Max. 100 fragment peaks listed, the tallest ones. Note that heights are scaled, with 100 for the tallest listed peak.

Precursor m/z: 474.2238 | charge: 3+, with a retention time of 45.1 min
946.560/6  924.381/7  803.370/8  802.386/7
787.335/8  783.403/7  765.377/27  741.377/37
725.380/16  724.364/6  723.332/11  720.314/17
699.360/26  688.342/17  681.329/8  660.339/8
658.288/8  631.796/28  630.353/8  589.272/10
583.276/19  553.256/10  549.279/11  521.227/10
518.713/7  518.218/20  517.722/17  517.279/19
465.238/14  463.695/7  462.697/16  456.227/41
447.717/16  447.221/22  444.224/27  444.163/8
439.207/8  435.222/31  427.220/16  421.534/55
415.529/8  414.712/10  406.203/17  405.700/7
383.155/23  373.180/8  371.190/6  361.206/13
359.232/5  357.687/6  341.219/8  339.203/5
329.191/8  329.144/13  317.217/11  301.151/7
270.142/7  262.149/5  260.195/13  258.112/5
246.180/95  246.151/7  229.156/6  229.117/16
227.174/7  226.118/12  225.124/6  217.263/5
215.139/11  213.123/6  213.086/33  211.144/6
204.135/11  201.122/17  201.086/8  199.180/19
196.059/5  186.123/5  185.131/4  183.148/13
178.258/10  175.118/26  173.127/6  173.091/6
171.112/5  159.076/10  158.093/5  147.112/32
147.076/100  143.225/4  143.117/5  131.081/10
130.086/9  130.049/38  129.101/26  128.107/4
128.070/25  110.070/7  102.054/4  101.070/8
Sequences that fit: {"ASPIQHEHDSGSR": "very high, 99%"}
Error: +0.3 ppm
Explained intensity: 20%
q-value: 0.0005
Neutral mass: 1419.650 Da
Order not fixed by the main ion series: A1-S2, I4-Q5, S10-G11
Peak annotations: y11+++ (421.534), y11++ (631.796), y1 (175.118), y9-NH3++ (518.218), y10++ (583.276), y4 (406.203), y9-H2O++ (517.722), y8++ (462.697), y5 (521.227), b2 (159.076), a2 (131.081), y7 (787.335), y6 (658.288), b7-H2O++ (373.180), immonium Q (101.070), y8 (924.381), immonium H (110.070), y1-NH3 (158.093), y2 (262.149), immonium E (102.054)

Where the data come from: Proteins were cut into peptides with trypsin. The data were collected using HCD fragmentation.